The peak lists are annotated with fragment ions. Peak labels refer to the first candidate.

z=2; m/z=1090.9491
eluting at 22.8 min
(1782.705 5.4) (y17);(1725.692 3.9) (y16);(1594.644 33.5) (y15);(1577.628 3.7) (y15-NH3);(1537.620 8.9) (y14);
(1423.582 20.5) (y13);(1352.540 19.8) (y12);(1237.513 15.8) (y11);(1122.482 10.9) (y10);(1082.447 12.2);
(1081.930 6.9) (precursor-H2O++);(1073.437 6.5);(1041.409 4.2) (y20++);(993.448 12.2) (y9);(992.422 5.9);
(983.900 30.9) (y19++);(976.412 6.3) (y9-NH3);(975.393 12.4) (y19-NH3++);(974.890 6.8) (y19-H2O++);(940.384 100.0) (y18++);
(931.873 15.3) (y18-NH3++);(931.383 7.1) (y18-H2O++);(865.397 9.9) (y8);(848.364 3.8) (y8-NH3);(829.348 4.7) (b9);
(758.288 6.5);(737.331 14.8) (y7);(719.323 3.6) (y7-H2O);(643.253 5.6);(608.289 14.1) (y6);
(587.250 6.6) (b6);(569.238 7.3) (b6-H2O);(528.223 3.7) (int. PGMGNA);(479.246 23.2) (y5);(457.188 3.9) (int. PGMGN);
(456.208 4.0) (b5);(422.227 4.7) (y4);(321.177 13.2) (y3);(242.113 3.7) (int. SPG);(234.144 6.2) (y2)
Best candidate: VDSPGMGNADDEQQEEGTSSK, almost certain
Modified residues: none
Calculated mass: 2179.8811 Da
Matched intensity: 92%
Source protein: General transcription factor 3C polypeptide 4 (GTF3C4, Q9UKN8)
Protein positions: 609-629
Neutral mass: 2179.884 Da

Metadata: Derived from Homo sapiens. Experimental condition: material: peripheral blood mononuclear cell nuclear extract; treatment: none (nuclear proteome); extract: nuclear extract, FASP digest; method: label-free, SAX fractionation; fraction: SAX pH 3. The fragmentation method was HCD.